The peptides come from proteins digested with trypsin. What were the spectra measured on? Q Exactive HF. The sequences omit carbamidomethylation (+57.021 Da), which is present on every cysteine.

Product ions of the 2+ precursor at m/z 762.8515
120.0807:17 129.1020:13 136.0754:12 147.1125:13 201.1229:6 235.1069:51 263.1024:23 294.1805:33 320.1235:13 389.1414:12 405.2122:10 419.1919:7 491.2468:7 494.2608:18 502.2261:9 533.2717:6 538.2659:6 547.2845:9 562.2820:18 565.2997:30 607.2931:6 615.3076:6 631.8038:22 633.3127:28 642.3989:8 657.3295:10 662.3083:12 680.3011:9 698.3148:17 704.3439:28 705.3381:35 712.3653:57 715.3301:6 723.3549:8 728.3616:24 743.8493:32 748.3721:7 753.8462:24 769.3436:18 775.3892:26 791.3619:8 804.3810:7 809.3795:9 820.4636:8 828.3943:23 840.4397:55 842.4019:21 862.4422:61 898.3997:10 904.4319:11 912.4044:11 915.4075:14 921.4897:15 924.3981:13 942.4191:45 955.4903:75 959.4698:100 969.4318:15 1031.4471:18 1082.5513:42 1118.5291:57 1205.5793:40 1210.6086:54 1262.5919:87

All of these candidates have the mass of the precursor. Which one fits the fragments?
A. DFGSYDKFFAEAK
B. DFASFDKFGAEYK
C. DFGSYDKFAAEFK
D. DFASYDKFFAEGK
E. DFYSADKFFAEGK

C. The b and y ions that match come to 10 for A, 5 for B, 13 for C, 5 for D and 5 for E.

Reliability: very high
Ion assignments: F immonium at 120.0807, y1-H2O at 129.1020, Y immonium at 136.0754, y1 at 147.1125, a2 at 235.1069, b2 at 263.1024, y2 at 294.1805, b3 at 320.1235, b4-H2O at 389.1414, y3-H2O at 405.2122, FAAE internal at 419.1919, y4 at 494.2608, y5-H2O at 547.2845, y5 at 565.2997, y11^2 at 631.8038, y12^2 at 705.3381, y6 at 712.3653, prec-H2O^2 at 753.8462, y8 at 955.4903, b9 at 1031.4471, y10 at 1205.5793, y11 at 1262.5919